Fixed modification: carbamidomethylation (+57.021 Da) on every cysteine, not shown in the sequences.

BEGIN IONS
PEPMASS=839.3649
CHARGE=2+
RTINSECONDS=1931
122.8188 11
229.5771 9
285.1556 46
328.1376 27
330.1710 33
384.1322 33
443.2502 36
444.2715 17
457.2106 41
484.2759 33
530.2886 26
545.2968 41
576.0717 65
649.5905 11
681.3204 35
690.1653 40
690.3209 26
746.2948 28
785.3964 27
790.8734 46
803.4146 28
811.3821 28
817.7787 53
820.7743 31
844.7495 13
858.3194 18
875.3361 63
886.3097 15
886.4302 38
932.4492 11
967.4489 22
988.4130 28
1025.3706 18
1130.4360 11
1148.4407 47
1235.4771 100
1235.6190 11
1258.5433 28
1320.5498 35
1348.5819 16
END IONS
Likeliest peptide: SELISCIENGNY(+79.97)AK, probability 0.90
PTMs: phosphorylation on Y12 | Bond coverage: 6 of 13 | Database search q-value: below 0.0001 | Residues the ladder does not order: S1-L3, N9-K14
What each peak is: {"746.2948": "y6", "875.3361": "y7", "988.4130": "y8", "1148.4407": "y9", "1235.4771": "y10", "1348.5819": "y11", "330.1710": "b3", "443.2502": "b4", "530.2886": "b5", "690.3209": "b6", "803.4146": "b7", "932.4492": "b8", "858.3194": "y7-NH3", "1130.4360": "y9-H2O", "785.3964": "b7-H2O"}

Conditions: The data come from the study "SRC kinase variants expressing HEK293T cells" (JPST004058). The material is from Homo sapiens. Sample details: strain: HEK293T; material: cell lysate; extract: TiO2 phosphopeptide enrichment. Protease for the digest: trypsin.